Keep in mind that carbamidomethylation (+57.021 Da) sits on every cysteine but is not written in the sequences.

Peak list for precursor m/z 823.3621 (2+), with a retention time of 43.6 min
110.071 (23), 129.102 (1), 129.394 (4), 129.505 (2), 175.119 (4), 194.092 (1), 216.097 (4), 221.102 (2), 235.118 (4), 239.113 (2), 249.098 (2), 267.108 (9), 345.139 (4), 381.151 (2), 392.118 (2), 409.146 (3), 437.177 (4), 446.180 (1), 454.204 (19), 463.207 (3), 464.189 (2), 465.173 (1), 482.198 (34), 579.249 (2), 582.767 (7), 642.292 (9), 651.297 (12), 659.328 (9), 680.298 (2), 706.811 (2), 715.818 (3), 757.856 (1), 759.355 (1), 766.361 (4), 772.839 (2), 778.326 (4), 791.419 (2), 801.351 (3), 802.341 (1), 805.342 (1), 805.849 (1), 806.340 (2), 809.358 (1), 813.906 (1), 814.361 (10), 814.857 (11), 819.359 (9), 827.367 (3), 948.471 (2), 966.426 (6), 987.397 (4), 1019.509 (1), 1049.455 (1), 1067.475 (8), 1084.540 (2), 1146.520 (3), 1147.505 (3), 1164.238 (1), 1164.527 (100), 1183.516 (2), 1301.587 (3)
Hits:
- TNEHPTFCPVCQR [confident]
Mods: only the fixed ones
Theoretical neutral mass: 1644.7137 Da
Mass error: -2.5 ppm
Explained intensity: 85%
Bonds covered: 10 of 12
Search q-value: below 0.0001
Assignments:
  110.071 imm. H
  175.119 y1
  216.097 b2
  235.118 int(HP)
  239.113 int(EH-28)
  249.098 int(EH-18)
  267.108 int(EH)
  345.139 b3
  381.151 int(NEH)
  446.180 y3-17
  454.204 a4
  463.207 y3
  464.189 b4-18
  465.173 b4-17
  482.198 b4
  579.249 b5
  582.767 y9(2+)
  651.297 y10(2+)
  659.328 y5
  680.298 b6
  706.811 y11-18(2+)
  715.818 y11(2+)
  772.839 y12(2+)
  809.358 b7-18
  814.361 precursor-18(2+)
  814.857 precursor-17(2+)
  819.359 y6
  827.367 b7
  966.426 y7
  987.397 b8
  1049.455 y8-18
  1067.475 y8
  1146.520 y9-18
  1147.505 y9-17
  1164.527 y9
  1183.516 b10
  1301.587 y10

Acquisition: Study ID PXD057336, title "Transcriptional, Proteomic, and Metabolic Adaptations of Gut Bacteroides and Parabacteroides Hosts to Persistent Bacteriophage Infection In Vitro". The proteins had been digested by trypsin. The instrument was Orbitrap Exploris 480, and the fragmentation method was HCD.